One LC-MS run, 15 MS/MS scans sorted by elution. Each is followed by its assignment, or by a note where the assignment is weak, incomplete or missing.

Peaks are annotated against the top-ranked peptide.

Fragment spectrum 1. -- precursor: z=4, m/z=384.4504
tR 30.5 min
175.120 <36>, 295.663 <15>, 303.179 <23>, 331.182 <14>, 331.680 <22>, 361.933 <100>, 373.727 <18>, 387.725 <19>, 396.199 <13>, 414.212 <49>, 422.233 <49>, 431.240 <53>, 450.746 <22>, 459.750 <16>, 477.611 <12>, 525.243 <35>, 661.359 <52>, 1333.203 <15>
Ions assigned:
* 175.120 = y_1
* 303.179 = y_2
* 431.240 = y_3
* 422.233 = b_4
* 295.663 = b_6 2+
* 661.359 = b_7
* 331.182 = b_7 2+
* 387.725 = b_8 2+
* 459.750 = b_10 2+
* 414.212 = y_3-NH3
* 450.746 = b_10-H2O 2+
Leading candidate: AGHRPAALSGGEQQR, probability 99%
Cleavages seen: 8 of 14
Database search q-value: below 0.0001

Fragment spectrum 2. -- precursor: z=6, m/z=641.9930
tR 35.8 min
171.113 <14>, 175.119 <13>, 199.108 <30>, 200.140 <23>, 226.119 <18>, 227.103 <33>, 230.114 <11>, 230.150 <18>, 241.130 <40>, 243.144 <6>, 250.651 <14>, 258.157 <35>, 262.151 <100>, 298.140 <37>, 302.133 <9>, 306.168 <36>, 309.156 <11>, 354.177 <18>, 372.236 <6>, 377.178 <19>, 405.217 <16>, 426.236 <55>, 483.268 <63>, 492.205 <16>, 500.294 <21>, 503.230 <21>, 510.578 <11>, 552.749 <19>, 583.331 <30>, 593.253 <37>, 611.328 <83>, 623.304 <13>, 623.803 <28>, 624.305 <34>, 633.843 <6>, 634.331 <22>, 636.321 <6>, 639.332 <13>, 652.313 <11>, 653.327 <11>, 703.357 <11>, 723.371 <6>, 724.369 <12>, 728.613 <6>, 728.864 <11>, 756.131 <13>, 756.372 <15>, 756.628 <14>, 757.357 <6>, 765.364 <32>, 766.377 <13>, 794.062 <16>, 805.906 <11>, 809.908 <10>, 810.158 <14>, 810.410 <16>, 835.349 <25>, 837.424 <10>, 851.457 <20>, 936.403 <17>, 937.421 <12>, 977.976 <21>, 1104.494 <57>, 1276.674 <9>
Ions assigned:
* 175.119 = y_1
* 262.151 = y_2
* 377.178 = y_3
* 492.205 = y_4
* 593.253 = y_5
* 835.349 = y_8
* 936.403 = y_9
* 1104.494 = y_11
* 552.749 = y_11 2+
* 652.313 = y_13 2+
* 765.364 = y_15 2+
* 510.578 = y_15 3+
* 977.976 = y_19 2+
* 794.062 = y_23 3+
* 258.157 = b_2
* 483.268 = b_4
* 611.328 = b_5
* 306.168 = b_5 2+
* 405.217 = b_7 2+
* 241.130 = b_2-NH3
* 583.331 = a_5
* 171.113 = internal-PT-CO
* 199.108 = internal-PT
* 200.140 = internal-AK
* 226.119 = internal-PQ
* 227.103 = internal-PE
* 230.114 = internal-TQ
* 230.150 = internal-TK
* 298.140 = internal-PEA
* 302.133 = internal-TAE
* 354.177 = internal-PQQ
* 426.236 = internal-KPEA
Leading candidate: TRPQQPTQTAETKPEAKPEAKPEAKPATGGQTDDSR, probability 90%
Cleavages seen: 16 of 35
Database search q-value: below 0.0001

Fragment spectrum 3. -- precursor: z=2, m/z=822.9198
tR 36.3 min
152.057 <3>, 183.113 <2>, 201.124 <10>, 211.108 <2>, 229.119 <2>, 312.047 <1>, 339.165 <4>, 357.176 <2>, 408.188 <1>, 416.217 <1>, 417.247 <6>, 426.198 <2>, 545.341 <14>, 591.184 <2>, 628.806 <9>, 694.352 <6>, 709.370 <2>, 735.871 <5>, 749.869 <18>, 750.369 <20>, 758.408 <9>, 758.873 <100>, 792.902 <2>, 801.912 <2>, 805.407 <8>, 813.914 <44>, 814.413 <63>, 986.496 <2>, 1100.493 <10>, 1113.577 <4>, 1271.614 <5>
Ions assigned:
* 545.341 = y_4
* 758.408 = y_13 2+
* 229.119 = b_2
* 357.176 = b_3
* 1100.493 = b_10
* 628.806 = b_11 2+
* 749.869 = b_13 2+
* 1113.577 = y_9-NH3
* 1271.614 = y_11-NH3
* 211.108 = b_2-H2O
* 339.165 = b_3-H2O
* 426.198 = b_4-H2O
* 201.124 = a_2
* 813.914 = prec-H2O 2+
* 814.413 = prec-NH3 2+
* 750.369 = b_13 2+ M+1
Leading candidate: EVQSAGQERDRLEK, probability 90%
Cleavages seen: 6 of 13
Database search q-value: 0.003

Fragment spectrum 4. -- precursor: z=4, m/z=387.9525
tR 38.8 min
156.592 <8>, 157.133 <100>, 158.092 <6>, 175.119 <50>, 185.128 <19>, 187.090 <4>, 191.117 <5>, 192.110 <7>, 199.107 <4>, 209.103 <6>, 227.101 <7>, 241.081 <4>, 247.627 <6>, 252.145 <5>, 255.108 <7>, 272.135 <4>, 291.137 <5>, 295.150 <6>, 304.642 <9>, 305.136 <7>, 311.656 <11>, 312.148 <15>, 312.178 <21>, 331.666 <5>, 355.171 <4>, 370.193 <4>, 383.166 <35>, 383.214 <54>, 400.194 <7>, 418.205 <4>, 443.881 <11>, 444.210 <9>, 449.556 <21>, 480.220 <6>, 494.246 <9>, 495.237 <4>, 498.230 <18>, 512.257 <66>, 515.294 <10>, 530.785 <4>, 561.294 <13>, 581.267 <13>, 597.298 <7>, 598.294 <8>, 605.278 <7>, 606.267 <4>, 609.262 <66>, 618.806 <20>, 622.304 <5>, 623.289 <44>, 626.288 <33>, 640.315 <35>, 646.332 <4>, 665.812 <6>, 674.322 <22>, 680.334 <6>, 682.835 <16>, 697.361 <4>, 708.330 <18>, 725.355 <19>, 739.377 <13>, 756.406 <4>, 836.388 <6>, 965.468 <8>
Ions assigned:
* 175.119 = y_1
* 312.178 = y_2
* 156.592 = y_2 2+
* 383.214 = y_3
* 192.110 = y_3 2+
* 512.257 = y_4
* 640.315 = y_5
* 739.377 = y_6
* 370.193 = y_6 2+
* 561.294 = y_9 2+
* 618.806 = y_10 2+
* 682.835 = y_11 2+
* 185.128 = b_2
* 158.092 = y_1-NH3
* 295.150 = y_2-NH3
* 494.246 = y_4-H2O
* 247.627 = y_4-H2O 2+
* 622.304 = y_5-H2O
* 623.289 = y_5-NH3
* 311.656 = y_5-H2O 2+
* 312.148 = y_5-NH3 2+
* 674.322 = y_11-NH3 2+
* 157.133 = a_2
* 199.107 = internal-PE-CO
* 209.103 = internal-AH
* 227.101 = internal-PE
* 272.135 = internal-DR
* 400.194 = internal-QDR
* 498.230 = internal-DRPE
Leading candidate: ALQDRPEVQEAHR, probability 99%
Cleavages seen: 9 of 12
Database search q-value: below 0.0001

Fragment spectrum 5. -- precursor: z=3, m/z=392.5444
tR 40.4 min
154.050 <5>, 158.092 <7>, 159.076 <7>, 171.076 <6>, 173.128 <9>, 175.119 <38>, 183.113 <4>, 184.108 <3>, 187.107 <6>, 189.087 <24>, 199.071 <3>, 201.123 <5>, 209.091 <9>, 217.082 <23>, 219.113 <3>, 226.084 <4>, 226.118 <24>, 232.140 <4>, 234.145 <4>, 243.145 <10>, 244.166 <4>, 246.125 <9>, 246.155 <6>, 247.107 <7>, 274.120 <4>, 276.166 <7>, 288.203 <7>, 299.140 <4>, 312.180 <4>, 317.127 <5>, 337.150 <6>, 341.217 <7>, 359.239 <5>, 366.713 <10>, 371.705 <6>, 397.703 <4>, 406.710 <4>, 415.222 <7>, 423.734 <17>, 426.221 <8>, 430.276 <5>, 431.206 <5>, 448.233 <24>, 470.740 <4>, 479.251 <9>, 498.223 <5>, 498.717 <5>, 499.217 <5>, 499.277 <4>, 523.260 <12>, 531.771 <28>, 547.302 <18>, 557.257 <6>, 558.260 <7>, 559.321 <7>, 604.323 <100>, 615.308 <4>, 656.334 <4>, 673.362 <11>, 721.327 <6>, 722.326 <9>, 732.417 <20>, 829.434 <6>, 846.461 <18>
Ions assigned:
* 175.119 = y_1
* 288.203 = y_2
* 448.233 = y_3
* 547.302 = y_4
* 604.323 = y_5
* 732.417 = y_6
* 366.713 = y_6 2+
* 846.461 = y_7
* 423.734 = y_7 2+
* 531.771 = y_9 2+
* 201.123 = b_2
* 158.092 = y_1-NH3
* 431.206 = y_3-NH3
* 829.434 = y_7-NH3
* 415.222 = y_7-NH3 2+
* 479.251 = y_8-H2O 2+
* 523.260 = y_9-NH3 2+
* 183.113 = b_2-H2O
* 173.128 = a_2
* 189.087 = internal-SE-CO
* 199.071 = internal-SE-H2O
* 217.082 = internal-SE
* 243.145 = internal-NK
* 246.125 = internal-C[Carbamidomethyl]I-CO
* 274.120 = internal-C[Carbamidomethyl]I
* 317.127 = internal-GVC[Carbamidomethyl]
Leading candidate: ISENKGVC[Carbamidomethyl]IR, probability 99%
Cleavages seen: 9 of 9
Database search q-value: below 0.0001

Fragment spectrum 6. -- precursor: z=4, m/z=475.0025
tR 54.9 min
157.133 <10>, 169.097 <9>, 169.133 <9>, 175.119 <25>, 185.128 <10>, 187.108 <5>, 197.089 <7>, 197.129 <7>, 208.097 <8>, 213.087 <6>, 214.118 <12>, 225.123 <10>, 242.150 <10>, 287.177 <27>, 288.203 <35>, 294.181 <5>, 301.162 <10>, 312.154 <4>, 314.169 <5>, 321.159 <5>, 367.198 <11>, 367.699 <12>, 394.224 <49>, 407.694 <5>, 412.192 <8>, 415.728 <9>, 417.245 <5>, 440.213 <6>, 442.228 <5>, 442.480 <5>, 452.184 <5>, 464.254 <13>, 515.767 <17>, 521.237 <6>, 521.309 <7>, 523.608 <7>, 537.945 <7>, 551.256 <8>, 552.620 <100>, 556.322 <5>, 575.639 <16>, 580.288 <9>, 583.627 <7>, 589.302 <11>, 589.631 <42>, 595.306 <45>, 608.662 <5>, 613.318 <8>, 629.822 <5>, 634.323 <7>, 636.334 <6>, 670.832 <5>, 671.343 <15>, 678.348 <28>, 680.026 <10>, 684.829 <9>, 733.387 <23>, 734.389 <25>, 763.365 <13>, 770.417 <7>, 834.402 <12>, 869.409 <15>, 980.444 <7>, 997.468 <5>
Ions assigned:
* 175.119 = y_1
* 288.203 = y_2
* 417.245 = y_3
* 287.177 = y_4 2+
* 394.224 = y_6 2+
* 515.767 = y_9 2+
* 580.288 = y_10 2+
* 629.822 = y_11 2+
* 678.348 = y_12 2+
* 523.608 = y_14 3+
* 552.620 = y_15 3+
* 595.306 = y_16 3+
* 242.150 = b_2
* 556.322 = y_4-NH3
* 671.343 = y_5-NH3
* 770.417 = y_6-NH3
* 225.123 = b_2-NH3
* 312.154 = b_3-NH3
* 169.133 = internal-PV-CO
* 197.129 = internal-PV
* 301.162 = internal-SGR
Leading candidate: LQSGRPVEGADVDRELR, probability 99%
Cleavages seen: 12 of 16
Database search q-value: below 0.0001

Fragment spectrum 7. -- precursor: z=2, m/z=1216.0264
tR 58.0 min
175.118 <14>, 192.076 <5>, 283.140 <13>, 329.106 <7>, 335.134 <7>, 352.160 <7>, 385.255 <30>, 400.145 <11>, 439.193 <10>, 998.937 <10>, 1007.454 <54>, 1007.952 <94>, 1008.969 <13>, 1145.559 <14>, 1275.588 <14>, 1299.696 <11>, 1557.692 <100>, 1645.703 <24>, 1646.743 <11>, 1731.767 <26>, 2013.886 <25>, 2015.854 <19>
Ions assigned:
* 175.118 = y_1
* 385.255 = y_3
* 1145.559 = y_10
* 1557.692 = y_14
* 1731.767 = y_16
* 2013.886 = y_20
* 1007.454 = y_20 2+
* 998.937 = y_20-NH3 2+
* 329.106 = b_4-H2O
* 400.145 = b_5-H2O
* 283.140 = internal-APGG
* 1007.952 = y_20 2+ M+1
Leading candidate: DGSSAPGGASSPGEEGSQETEEPLR, probability 90%
Cleavages seen: 6 of 24
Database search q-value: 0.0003

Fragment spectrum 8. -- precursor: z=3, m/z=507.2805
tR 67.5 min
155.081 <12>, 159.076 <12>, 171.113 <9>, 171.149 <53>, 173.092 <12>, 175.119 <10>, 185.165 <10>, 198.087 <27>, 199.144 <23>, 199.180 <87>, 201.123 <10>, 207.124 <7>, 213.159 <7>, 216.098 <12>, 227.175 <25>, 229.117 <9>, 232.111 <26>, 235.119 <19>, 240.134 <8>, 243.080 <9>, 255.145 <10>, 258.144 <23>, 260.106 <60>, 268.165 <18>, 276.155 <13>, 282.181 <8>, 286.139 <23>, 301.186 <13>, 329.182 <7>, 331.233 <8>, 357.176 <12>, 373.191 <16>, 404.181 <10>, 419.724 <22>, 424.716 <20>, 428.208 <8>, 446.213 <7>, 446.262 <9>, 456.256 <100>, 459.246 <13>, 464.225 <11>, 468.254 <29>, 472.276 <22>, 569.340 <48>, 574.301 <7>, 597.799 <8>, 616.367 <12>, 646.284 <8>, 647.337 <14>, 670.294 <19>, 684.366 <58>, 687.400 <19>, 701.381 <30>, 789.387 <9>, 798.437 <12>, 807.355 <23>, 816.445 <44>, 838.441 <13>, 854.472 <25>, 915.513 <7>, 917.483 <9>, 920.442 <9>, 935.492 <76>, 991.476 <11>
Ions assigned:
* 276.155 = y_2
* 472.276 = y_4
* 701.381 = y_7
* 838.441 = y_8
* 419.724 = y_8 2+
* 935.492 = y_9
* 468.254 = y_9 2+
* 597.799 = y_11 2+
* 647.337 = y_12 2+
* 227.175 = b_2
* 258.144 = y_2-H2O
* 917.483 = y_9-H2O
* 459.246 = y_9-H2O 2+
* 199.180 = a_2
* 373.191 = internal-IVC[Carbamidomethyl]
* 464.225 = internal-PHGAT
Leading candidate: IIVC[Carbamidomethyl]VPHGATPVEK, probability 99%
Cleavages seen: 7 of 13
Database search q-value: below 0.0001
Looks chimeric with: ASGLDLPSPR (2+), giving b_2 159.076, y_1 175.119, b_3 216.098, b_4 329.182, y_4 456.256, y_5 569.340, y_6 684.366, y_8 854.472

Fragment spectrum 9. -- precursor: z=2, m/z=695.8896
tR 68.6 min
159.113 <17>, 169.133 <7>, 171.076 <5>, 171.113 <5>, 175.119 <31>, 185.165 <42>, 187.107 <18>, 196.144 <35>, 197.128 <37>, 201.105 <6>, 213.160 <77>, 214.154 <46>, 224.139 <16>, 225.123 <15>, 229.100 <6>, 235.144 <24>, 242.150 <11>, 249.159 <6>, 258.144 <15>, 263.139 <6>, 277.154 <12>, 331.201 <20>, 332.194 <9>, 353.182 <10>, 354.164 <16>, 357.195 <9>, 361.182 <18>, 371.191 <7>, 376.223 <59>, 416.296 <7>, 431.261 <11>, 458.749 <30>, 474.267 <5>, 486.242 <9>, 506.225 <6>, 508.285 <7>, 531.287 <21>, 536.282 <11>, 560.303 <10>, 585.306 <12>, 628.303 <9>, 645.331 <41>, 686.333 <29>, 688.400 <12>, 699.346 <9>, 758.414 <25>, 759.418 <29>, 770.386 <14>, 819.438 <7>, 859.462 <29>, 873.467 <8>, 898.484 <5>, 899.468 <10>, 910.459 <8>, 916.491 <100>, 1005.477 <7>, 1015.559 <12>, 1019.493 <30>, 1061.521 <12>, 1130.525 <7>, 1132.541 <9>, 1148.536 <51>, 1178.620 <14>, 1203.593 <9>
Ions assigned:
* 332.194 = y_3
* 431.261 = y_4
* 560.303 = y_5
* 688.400 = y_6
* 819.438 = y_7
* 916.491 = y_8
* 458.749 = y_8 2+
* 1015.559 = y_9
* 508.285 = y_9 2+
* 1178.620 = y_10
* 213.160 = b_2
* 376.223 = b_3
* 898.484 = y_8-H2O
* 899.468 = y_8-NH3
* 185.165 = a_2
* 357.195 = internal-PMK
* 585.306 = internal-PMKEV
* 699.346 = internal-PMKEVN
Leading candidate: VLYVPMKEVNAK, probability 99%
Cleavages seen: 8 of 11
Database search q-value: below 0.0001
Looks chimeric with: SVAAGMNPMDLKR (2+), giving y_1 175.119, b_2 187.107, b_3 258.144, y_3 416.296, y_6 759.418, y_9 1061.521, y_11 1203.593

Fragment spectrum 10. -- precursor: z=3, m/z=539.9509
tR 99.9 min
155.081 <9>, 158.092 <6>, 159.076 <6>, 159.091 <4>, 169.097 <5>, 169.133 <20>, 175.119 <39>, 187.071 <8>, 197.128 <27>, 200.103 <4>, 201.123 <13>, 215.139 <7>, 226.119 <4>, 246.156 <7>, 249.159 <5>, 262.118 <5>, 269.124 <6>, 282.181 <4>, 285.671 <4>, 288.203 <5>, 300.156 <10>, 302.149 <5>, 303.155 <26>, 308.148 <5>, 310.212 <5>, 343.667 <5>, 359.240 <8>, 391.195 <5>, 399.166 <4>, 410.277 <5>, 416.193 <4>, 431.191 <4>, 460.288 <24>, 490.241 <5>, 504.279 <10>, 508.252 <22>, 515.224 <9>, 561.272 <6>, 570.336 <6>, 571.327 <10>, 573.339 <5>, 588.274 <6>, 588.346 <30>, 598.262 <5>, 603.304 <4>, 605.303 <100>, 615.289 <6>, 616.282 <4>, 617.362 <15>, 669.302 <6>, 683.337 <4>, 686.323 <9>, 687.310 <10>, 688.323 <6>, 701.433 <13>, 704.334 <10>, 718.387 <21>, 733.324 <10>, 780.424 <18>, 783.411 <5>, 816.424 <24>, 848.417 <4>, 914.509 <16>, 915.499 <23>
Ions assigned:
* 175.119 = y_1
* 226.119 = y_3 2+
* 508.252 = y_4
* 605.303 = y_5
* 303.155 = y_5 2+
* 718.387 = y_6
* 914.509 = y_8
* 200.103 = b_2
* 704.334 = b_7
* 158.092 = y_1-NH3
* 490.241 = y_4-H2O
* 588.274 = y_5-NH3
* 515.224 = b_5-NH3
* 615.289 = b_6-H2O
* 686.323 = b_7-H2O
* 687.310 = b_7-NH3
* 155.081 = internal-PG
* 169.097 = internal-AP
* 169.133 = internal-PV-CO
* 197.128 = internal-PV
* 262.118 = internal-FN
* 302.149 = internal-PGF
* 310.212 = internal-PVL
* 431.191 = internal-PGFE
Leading candidate: QAFNATAPVLPGFER, probability 99%
Cleavages seen: 7 of 14
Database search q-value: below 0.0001
Looks chimeric with: KPALYAGDVLQTLAR (3+), giving y_2 246.156, y_3 359.240, b_4 410.277, y_4 460.288, b_5 573.339, y_5 588.346, y_6 701.433, b_8 816.424

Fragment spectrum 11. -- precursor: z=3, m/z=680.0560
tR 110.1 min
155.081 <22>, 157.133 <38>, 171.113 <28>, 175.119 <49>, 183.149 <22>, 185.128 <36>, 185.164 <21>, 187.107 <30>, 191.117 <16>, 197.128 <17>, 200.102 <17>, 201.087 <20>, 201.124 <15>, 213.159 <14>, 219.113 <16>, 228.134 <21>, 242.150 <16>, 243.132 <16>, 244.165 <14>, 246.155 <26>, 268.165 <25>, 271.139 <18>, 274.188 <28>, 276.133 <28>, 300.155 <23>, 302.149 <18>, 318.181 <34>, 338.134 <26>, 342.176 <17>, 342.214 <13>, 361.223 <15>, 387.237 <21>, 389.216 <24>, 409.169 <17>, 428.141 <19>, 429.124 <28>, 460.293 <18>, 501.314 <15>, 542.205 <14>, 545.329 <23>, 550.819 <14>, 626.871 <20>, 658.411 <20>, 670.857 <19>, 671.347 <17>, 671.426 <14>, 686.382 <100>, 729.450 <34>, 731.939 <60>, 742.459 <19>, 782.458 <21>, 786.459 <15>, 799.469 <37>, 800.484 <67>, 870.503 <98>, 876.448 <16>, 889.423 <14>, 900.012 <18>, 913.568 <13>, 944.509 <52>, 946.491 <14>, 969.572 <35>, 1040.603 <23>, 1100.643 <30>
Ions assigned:
* 175.119 = y_1
* 246.155 = y_2
* 1100.643 = y_10
* 550.819 = y_10 2+
* 870.503 = y_17 2+
* 171.113 = b_2
* 228.134 = b_3
Leading candidate: GLGAALAEALAPTHHIVAVAR, probability 90%
Cleavages seen: 6 of 20
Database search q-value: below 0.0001

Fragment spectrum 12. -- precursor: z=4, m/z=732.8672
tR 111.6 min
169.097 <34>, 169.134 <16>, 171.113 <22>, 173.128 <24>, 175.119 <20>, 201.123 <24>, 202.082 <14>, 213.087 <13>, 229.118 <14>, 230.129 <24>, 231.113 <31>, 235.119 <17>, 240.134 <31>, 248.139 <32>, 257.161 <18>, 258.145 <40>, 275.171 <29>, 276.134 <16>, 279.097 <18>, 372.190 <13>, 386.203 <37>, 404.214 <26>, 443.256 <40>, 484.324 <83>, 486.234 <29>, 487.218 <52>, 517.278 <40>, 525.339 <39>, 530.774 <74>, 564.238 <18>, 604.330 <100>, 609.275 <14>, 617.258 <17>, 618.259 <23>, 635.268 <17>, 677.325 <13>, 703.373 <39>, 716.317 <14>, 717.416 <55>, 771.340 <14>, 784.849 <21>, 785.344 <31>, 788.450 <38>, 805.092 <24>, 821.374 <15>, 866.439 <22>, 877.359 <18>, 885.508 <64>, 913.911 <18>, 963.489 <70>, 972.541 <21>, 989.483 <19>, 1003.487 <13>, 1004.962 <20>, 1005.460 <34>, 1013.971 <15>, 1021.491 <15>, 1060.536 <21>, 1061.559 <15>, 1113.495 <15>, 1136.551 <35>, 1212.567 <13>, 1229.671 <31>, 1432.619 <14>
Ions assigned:
* 275.171 = y_2
* 404.214 = y_3
* 604.330 = y_5
* 717.416 = y_6
* 788.450 = y_7
* 885.508 = y_8
* 443.256 = y_8 2+
* 972.541 = y_9
* 1229.671 = y_12
* 276.134 = b_2
* 257.161 = y_2-H2O
* 258.145 = y_2-NH3
* 386.203 = y_3-H2O
* 372.190 = b_3-NH3
* 486.234 = b_4-H2O
* 487.218 = b_4-NH3
* 618.259 = b_5-NH3
* 877.359 = b_7-H2O
* 1005.460 = b_8-H2O
* 609.275 = b_10-H2O 2+
* 1432.619 = b_12-NH3
* 716.317 = b_12-H2O 2+
* 784.849 = b_13-H2O 2+
* 785.344 = b_13-NH3 2+
* 913.911 = b_16-NH3 2+
* 1013.971 = b_18-NH3 2+
* 248.139 = a_2
* 169.097 = internal-PA
* 171.113 = internal-GL
* 173.128 = internal-IS-CO
* 201.123 = internal-IS
* 213.087 = internal-PD
* 229.118 = internal-LD
* 564.238 = internal-PDVDH
* 677.325 = internal-PDVDHI
Leading candidate: QFLDMMEKPDVDHISGLSPAISIEQK, probability 90%
Cleavages seen: 9 of 25
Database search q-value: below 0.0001

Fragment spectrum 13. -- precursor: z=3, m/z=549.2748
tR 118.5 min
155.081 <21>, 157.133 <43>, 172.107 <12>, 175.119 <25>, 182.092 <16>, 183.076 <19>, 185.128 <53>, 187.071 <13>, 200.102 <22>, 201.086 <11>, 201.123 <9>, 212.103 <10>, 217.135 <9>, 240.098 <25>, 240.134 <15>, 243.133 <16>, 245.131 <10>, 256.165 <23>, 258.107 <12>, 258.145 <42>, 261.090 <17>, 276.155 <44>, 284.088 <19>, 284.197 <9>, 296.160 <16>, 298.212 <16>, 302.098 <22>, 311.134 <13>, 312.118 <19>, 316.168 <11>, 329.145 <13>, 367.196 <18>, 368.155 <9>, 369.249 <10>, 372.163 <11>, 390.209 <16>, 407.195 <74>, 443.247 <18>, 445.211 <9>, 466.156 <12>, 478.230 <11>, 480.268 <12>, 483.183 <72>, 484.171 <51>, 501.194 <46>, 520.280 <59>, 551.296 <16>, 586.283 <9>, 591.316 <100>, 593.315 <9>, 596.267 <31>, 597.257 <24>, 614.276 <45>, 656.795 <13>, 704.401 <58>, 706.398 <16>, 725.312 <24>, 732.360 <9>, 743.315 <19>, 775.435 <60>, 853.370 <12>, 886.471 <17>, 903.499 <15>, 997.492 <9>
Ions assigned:
* 276.155 = y_2
* 407.195 = y_3
* 520.280 = y_4
* 591.316 = y_5
* 296.160 = y_5 2+
* 704.401 = y_6
* 775.435 = y_7
* 903.499 = y_8
* 200.102 = b_2
* 329.145 = b_3
* 501.194 = b_5
* 614.276 = b_6
* 743.315 = b_7
* 258.145 = y_2-H2O
* 886.471 = y_8-NH3
* 443.247 = y_8-H2O 2+
* 182.092 = b_2-H2O
* 183.076 = b_2-NH3
* 311.134 = b_3-H2O
* 312.118 = b_3-NH3
* 368.155 = b_4-H2O
* 483.183 = b_5-H2O
* 484.171 = b_5-NH3
* 596.267 = b_6-H2O
* 725.312 = b_7-H2O
* 853.370 = b_8-H2O
* 172.107 = a_2
* 586.283 = a_6
* 157.133 = internal-AL-CO
* 185.128 = internal-AL
* 187.071 = internal-EG
* 201.086 = internal-AE
* 217.135 = internal-LM-CO
* 240.098 = internal-EQ-H2O
* 243.133 = internal-LE
* 245.131 = internal-LM
* 256.165 = internal-ALA
* 258.107 = internal-EQ
* 261.090 = internal-ME
* 284.088 = internal-EGD-H2O
* 298.212 = internal-LAL
* 302.098 = internal-EGD
* 316.168 = internal-ALM
* 369.249 = internal-ALAL
* 445.211 = internal-ALME
Leading candidate: QAEGDLEQALALMEK, probability 99%
Cleavages seen: 11 of 14
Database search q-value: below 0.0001

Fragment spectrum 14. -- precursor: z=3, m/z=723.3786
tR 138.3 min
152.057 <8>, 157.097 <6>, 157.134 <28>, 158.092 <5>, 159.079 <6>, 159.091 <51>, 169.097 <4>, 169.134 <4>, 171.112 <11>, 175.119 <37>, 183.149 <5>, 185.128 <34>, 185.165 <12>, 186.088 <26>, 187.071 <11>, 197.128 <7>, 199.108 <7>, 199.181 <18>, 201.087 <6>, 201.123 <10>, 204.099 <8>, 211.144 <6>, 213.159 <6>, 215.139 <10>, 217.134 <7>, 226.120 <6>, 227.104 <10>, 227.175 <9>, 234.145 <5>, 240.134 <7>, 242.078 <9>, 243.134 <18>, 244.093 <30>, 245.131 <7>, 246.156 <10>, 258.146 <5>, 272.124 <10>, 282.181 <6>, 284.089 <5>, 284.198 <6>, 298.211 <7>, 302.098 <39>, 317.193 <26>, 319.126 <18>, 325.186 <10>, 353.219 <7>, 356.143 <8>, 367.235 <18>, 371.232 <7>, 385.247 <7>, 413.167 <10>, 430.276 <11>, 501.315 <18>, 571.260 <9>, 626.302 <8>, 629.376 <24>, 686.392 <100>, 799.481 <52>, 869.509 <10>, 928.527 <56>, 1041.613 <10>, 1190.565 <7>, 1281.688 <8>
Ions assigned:
* 204.099 = y_2
* 319.126 = y_3
* 171.112 = b_2
* 258.146 = b_3
* 371.232 = b_4
* 869.509 = b_9
* 1281.688 = b_13
* 186.088 = y_2-H2O
* 187.071 = y_2-NH3
* 302.098 = y_3-NH3
* 240.134 = b_3-H2O
* 353.219 = b_4-H2O
* 159.091 = Imm-W
Leading candidate: LGSLLNVTAPEEGWILGVDQG, probability 90%
Cleavages seen: 7 of 20
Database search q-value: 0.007

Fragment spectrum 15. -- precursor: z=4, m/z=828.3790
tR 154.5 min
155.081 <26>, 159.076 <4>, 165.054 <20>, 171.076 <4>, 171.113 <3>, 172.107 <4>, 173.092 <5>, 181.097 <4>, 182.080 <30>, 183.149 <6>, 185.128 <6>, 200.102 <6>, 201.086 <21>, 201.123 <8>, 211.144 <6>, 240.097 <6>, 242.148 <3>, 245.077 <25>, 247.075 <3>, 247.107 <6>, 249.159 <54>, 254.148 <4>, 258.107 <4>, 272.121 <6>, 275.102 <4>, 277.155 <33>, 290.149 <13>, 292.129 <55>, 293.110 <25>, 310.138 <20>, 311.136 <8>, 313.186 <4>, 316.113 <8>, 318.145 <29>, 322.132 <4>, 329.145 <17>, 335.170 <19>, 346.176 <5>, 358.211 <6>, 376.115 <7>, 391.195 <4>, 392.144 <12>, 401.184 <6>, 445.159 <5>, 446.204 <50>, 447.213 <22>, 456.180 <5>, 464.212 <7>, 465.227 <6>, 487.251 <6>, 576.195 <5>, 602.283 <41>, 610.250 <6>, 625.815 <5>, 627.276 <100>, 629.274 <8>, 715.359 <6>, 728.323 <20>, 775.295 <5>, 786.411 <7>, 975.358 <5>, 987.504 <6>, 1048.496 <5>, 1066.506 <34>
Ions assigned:
* 182.080 = y_1
* 310.138 = y_2
* 627.276 = y_5
* 728.323 = y_6
* 277.155 = b_2
* 1066.506 = b_9
* 292.129 = y_2-H2O
* 293.110 = y_2-NH3
* 456.180 = y_3-NH3
* 610.250 = y_5-NH3
* 346.176 = b_3-H2O
* 1048.496 = b_9-H2O
* 249.159 = a_2
* 272.121 = internal-AAE
* 311.136 = internal-AEQ-H2O
* 313.186 = internal-QAL
* 316.113 = internal-DEA
* 318.145 = internal-PGY
* 329.145 = internal-AEQ
* 358.211 = internal-PLF
* 376.115 = internal-EMD
* 392.144 = internal-FED
* 445.159 = internal-DEAE
* 446.204 = internal-PGYQ
* 487.251 = internal-PLFE
* 602.283 = internal-PLFED
* 715.359 = internal-PLFEDI
Leading candidate: YLSTPLFEDIAAEMDEAEQALSASTPGYQY, probability 60%; or other, probability 40%

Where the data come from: The study covers Alteromonas macleodii and Ruegeria pomeroyi DSS-3. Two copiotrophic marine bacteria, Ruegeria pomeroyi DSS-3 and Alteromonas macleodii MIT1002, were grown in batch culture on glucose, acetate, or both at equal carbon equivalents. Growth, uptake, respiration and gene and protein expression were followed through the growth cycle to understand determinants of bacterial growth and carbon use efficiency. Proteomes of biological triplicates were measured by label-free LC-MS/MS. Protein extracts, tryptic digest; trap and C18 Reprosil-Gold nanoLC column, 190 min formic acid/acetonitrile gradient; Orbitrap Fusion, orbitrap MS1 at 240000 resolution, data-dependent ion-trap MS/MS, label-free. The protease here was trypsin. These spectra were measured on Orbitrap Fusion.